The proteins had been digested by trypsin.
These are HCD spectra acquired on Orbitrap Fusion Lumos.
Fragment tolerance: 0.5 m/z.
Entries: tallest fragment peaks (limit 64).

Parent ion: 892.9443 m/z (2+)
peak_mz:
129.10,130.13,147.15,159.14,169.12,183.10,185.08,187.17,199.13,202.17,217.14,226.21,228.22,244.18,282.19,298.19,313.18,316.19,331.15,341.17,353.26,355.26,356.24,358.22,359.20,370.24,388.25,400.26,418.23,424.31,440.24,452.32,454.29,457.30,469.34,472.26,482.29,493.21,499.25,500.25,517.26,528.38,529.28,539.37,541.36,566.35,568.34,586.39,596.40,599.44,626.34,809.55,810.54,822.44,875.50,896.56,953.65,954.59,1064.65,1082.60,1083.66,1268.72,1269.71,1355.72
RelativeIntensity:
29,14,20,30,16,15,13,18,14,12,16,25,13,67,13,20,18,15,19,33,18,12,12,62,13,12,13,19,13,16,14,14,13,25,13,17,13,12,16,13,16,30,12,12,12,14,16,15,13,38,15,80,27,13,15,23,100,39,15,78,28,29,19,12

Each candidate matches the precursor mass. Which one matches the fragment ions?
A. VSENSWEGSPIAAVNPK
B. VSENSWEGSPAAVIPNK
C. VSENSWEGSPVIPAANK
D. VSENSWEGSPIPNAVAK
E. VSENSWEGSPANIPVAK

Option A, VSENSWEGSPIAAVNPK.

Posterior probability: 99%
Explained peaks: y1-H2O at 129.10; y1 at 147.15; b2-H2O at 169.12; b2 at 187.17; y2-H2O at 226.21; y2 at 244.18; b3-H2O at 298.19; b3 at 316.19; y3 at 358.22; y3 13C at 359.20; y4 at 457.30; b5-H2O at 499.25; b5 at 517.26; y5 at 528.38; y5 13C at 529.28; y6 at 599.44; y8 at 809.55; y8 13C at 810.54; y9 at 896.56; y10 at 953.65; y10 13C at 954.59; y11-H2O at 1064.65; y11 at 1082.60; y11 13C at 1083.66; y12 at 1268.72; y12 13C at 1269.71; y13 at 1355.72